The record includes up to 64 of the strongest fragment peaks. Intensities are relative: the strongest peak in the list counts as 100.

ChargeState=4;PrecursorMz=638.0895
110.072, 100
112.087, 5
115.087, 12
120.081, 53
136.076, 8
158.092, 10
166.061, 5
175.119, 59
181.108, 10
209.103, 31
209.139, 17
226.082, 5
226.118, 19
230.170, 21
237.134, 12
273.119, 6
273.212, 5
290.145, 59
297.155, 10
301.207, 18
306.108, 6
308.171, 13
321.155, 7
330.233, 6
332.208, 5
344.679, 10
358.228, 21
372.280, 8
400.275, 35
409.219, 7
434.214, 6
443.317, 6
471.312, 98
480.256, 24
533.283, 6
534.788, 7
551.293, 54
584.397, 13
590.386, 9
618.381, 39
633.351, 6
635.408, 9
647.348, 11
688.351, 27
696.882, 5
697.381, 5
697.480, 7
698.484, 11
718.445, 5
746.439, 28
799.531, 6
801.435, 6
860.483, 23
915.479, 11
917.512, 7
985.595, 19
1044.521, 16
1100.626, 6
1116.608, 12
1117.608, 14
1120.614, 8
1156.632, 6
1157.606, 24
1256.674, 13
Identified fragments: y1 +R = 175.12, y3 +AY = 409.22, y4 +A = 480.26, y5 +A = 551.29, y6 +H = 688.35, y6^2 = 344.68, y7 +L = 801.44, y8 +N = 915.48, y9 +E = 1044.52, y10 +I = 1157.61, y11 +V = 1256.67, b1 +(+229.16)-A = 301.21, b2 +V = 400.28, b3 +A = 471.31, b4 +F = 618.38, b5 +Q = 746.44, b6 +N = 860.48, b9 +PQA = 1156.63, b10^2 +H = 647.35, b11^2 +V = 696.88, y1-17 = 158.09, y2-17 = 321.16, a1 = 273.21, a2 = 372.28, a3 = 443.32, a4 = 590.39, a5 = 718.45, int. AH-28 = 181.11, int. AH = 209.10, int. HV-28 = 209.14, int. PQ = 226.12, int. HV = 237.13, int. PQA = 297.16, int. AHV = 308.17, int. PQAH = 434.21, int. PQAHV = 533.28, immonium H = 110.07, immonium R-17 = 112.09, immonium F = 120.08, immonium Y = 136.08, whole tag = 230.17, b11^2 13C = 697.38
Best hit: (+229.16)-AVAFQNPQAHVIENLHAAAYR [99%]
Elemental formula: C112[13C]4H178N33[15N]O31
Matched intensity: 78%
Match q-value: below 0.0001
Precursor neutral mass: 2548.329 Da
Order taken from the database: P7-A9, A19-Y20

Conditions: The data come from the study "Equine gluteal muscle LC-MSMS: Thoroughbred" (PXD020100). The biological material was derived from Equus caballus. Experimental condition: strain: Thoroughbred; material: gluteus medius muscle; mixed groups: 5 RER-susceptible and 5 control horses in one TMT11 multiplex. The digest was prepared with trypsin. Spectra were acquired on Q Exactive HF.